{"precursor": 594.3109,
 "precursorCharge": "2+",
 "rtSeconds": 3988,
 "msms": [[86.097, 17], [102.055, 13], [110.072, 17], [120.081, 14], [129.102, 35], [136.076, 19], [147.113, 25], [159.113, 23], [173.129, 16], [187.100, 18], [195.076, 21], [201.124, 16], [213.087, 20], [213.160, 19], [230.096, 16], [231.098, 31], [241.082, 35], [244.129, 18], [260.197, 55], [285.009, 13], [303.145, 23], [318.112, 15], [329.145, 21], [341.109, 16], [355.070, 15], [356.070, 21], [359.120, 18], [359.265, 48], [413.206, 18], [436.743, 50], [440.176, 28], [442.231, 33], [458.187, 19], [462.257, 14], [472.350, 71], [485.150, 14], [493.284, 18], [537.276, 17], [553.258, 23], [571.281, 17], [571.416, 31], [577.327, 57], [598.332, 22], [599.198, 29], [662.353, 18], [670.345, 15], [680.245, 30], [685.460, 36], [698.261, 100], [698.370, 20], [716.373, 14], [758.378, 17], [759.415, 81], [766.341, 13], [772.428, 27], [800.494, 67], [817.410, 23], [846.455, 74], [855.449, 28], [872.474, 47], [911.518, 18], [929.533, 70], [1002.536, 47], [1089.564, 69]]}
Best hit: EEEDNVLVLK
P(correct): 0.99
Other contenders: none close
Mods: none | Elemental formula: C51H86N12O20 | Monoisotopic mass: 1186.6081 Da | Explained intensity: 42% | Cleavages seen: 8 of 9 | Peptide ends: one end was not made by the enzyme | Order taken from the database: none
Explained peaks: imm L/I (86.097), a1+ (102.055), y1-H2O+ (129.102), y1+ (147.113), a2+ (231.098), b2-H2O+ (241.082), y2+ (260.197), internal DNV (329.145), internal EDN-H2O (341.109), internal EDN (359.120), y3+ (359.265), internal DNVL (442.231), internal EDNV (458.187), y4+ (472.350), b4-H2O+ (485.150), y5+ (571.416), b5-H2O+ (599.198), y6+ (685.460), b6-H2O+ (698.261), y7+ (800.494), y8-H2O+ (911.518), y8+ (929.533)

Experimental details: The specimen is from Mus musculus. This study follows the proteome of the mouse mandible (dentary) through post-mortem time to see which cellular pathways persist or change after death. Dentaries from adult male mice kept at 21 °C after death were collected at 1, 3, 6, 24, 96, 168 and 720 h post-mortem, with three or four dentaries per time point, and compared by label-free spectral counting. Sample details: strain: CBB6F1; material: mandible (dentary); genotype: wild type; treatment: post-mortem at 21 °C; time: 24 h post-mortem. The digest was prepared with trypsin. The mass spectrometer used for acquisition was Q Exactive.